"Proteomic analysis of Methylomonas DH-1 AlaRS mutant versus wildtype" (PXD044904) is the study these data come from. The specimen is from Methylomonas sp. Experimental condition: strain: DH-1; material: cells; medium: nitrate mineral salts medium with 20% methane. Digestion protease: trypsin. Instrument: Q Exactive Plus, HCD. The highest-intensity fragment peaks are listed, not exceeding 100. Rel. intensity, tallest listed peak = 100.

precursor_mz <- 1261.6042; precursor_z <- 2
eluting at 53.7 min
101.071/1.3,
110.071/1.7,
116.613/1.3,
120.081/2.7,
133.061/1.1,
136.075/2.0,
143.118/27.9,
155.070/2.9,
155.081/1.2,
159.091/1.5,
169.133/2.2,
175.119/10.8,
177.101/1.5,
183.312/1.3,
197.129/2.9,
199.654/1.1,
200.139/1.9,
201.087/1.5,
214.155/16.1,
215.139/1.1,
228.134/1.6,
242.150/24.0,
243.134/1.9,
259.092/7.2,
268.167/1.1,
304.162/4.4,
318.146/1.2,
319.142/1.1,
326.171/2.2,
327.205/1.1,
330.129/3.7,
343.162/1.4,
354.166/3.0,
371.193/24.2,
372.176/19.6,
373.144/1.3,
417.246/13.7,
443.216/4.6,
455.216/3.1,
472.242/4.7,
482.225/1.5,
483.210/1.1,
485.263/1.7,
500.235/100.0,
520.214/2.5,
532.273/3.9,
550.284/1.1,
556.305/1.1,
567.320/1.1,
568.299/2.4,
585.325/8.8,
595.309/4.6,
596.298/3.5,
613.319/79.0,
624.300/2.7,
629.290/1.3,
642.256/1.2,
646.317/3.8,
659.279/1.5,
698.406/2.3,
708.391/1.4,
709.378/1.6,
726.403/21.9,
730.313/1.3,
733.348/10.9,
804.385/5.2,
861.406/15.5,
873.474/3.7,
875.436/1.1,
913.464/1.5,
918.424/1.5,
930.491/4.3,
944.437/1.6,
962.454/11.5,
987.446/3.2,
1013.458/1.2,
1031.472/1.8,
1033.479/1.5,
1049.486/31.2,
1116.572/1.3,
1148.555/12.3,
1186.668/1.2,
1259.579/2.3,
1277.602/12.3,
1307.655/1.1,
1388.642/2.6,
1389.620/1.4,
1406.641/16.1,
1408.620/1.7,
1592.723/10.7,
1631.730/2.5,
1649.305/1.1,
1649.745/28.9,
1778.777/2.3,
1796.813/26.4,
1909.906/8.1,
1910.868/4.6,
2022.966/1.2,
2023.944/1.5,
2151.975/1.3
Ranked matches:
1. (cam)-IAEELIFGWEEVSTGASNDIER, probability 0.65
Fragment ions:
ion	m/z
y(1)	175.119
y(2)	304.162
y(3)	417.246
y(4)	532.273
y(5)	646.317
y(6)	733.348
y(7)	804.385
y(8)	861.406
y(9)	962.454
y(10)	1049.486
y(11)	1148.555
y(12)	1277.602
y(13)	1406.641
y(14)	1592.723
y(15)	1649.745
y(16)	1796.813
y(17)	1909.906
y(18)	2022.966
b(2)	242.150
b(3)	371.193
b(4)	500.235
b(5)	613.319
b(6)	726.403
b(7)	873.474
b(8)	930.491
b(9)	1116.572
y(5)-NH3	629.290
y(9)-H2O	944.437
y(10)-H2O	1031.472
y(12)-H2O	1259.579
y(13)-H2O	1388.642
y(13)-NH3	1389.620
y(15)-H2O	1631.730
b(4)-H2O	482.225
b(5)-H2O	595.309
b(6)-H2O	708.391
a(1)	143.118
a(2)	214.155
a(4)	472.242
a(5)	585.325
a(6)	698.406
int AE	201.087
int EL-CO	215.139
int EL	243.134
int EE	259.092
int AEE	330.129
int NDI	343.162
int EEL-H2O	354.166
int EEL	372.176
int AEEL	443.216
int EELI	485.263
immonium F	120.081
immonium W	159.091